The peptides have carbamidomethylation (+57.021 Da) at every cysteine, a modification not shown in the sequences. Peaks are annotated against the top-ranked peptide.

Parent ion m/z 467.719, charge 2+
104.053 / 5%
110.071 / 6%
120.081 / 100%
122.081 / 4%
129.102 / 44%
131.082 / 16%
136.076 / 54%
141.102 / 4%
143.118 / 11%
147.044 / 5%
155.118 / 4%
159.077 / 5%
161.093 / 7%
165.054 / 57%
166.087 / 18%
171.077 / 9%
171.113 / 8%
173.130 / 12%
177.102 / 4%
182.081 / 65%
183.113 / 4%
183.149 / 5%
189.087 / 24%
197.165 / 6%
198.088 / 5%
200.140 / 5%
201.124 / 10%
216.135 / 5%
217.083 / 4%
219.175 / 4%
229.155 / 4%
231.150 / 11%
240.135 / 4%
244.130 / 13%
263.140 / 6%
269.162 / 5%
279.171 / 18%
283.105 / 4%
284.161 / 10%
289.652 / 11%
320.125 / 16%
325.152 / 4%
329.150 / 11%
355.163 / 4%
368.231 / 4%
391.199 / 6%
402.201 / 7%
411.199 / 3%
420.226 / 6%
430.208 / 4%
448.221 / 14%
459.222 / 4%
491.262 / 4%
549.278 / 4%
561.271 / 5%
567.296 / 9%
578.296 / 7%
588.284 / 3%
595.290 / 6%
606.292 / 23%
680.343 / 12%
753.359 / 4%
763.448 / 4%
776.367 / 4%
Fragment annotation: [(120.08, "immonium F"), (131.08, "a2"), (136.08, "immonium Y"), (159.08, "b2"), (182.08, "y1"), (269.16, "b3-H2O"), (320.13, "int(DGF)"), (329.15, "y2"), (402.20, "b4"), (448.22, "int(KDGF)"), (459.22, "b5"), (578.30, "a6"), (588.28, "b6-H2O"), (606.29, "b6"), (753.36, "b7"), (776.37, "y6")]
Assignment: SAKDGFFY - probable / DKNTFFY - outside chance
The fragments do not clearly separate these candidates.
Modifications: none | Formula: C45H59N9O13 | Explained intensity: 44% | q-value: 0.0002 | Protein match: Sun domain-containing protein 1 (sun-1, Q20924) | Position in protein: 292-299 | Taxon: Caenorhabditis elegans | Precursor neutral mass: 933.423 Da | Cleavage: one end was not made by the enzyme | Order taken from the database: S1-A2, K3-D4

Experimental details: The sample was prepared from Caenorhabditis elegans. The digest was prepared with chymotrypsin.